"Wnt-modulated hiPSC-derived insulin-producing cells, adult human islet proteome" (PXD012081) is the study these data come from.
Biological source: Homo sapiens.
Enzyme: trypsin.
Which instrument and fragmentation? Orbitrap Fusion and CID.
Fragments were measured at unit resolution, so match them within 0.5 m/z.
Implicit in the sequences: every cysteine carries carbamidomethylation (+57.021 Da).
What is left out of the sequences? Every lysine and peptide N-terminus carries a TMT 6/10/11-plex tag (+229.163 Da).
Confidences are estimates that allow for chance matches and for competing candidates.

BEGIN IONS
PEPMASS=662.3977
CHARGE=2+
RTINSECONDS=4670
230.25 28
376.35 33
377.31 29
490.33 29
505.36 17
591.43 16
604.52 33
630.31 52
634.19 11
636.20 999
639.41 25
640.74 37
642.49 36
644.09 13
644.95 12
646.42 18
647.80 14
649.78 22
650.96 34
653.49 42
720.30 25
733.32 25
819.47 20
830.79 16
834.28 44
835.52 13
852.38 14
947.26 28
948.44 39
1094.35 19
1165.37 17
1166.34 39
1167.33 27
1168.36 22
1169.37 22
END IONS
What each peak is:
376.35	y1+
490.33	b2+
505.36	y2+
604.52	y3+
653.49	p-H2O++
720.30	b4+
733.32	y4+
819.47	b5+
834.28	y5+
948.44	b6+
ID: FITEVEK (70%); alternatively FLTEVEK (25%)
The I/L forms fit the peaks equally well.
Neutral mass: 1322.781 Da